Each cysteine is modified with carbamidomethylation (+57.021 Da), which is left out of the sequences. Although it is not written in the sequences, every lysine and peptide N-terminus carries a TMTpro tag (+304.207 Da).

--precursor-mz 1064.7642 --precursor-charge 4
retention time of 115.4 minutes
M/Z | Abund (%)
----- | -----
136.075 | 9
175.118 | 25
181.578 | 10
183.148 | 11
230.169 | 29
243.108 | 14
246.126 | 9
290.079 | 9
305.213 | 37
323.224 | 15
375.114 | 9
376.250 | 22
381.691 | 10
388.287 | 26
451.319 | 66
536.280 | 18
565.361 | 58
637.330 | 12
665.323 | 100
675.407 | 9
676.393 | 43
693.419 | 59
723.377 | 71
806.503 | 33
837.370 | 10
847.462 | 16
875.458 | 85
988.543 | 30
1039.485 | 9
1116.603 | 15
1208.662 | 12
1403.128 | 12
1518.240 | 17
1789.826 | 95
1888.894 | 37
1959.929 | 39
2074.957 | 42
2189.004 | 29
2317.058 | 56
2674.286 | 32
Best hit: ACEPIIQNFCHDVADNQIDSGDLMECLIQNK
Confidence: 99%
Modified residues: only the fixed ones
Molecular formula: C167[13C]14H289N45[15N]4O60S4
Monoisotopic mass: 4255.0303 Da
Error: -0.6 ppm
Share of listed intensity explained: 76%
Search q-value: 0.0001
Species: Mus musculus
Annotated peaks:
b3 665.323
b12 1789.826
b5 875.458
y1 451.319
y3 693.419
y2 565.361
b17 2317.058
y3-NH3 676.393
b15 2074.957
b14 1959.929
b13 1888.894
intact tag 305.213
y4 806.503
b6 988.543
b16 2189.004
b1 376.250
b2 536.280
a5 847.462
b7 1116.603
internal QN 243.108
a3 637.330
y7 1208.662
internal DSGD 375.114
y3-H2O 675.407
internal CE 290.079

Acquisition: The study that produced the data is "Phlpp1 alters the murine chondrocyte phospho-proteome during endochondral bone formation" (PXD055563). Derived from Mus musculus. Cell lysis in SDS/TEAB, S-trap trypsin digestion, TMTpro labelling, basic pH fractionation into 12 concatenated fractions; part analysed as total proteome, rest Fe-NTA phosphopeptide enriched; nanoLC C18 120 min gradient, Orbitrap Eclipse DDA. The sample was digested using trypsin.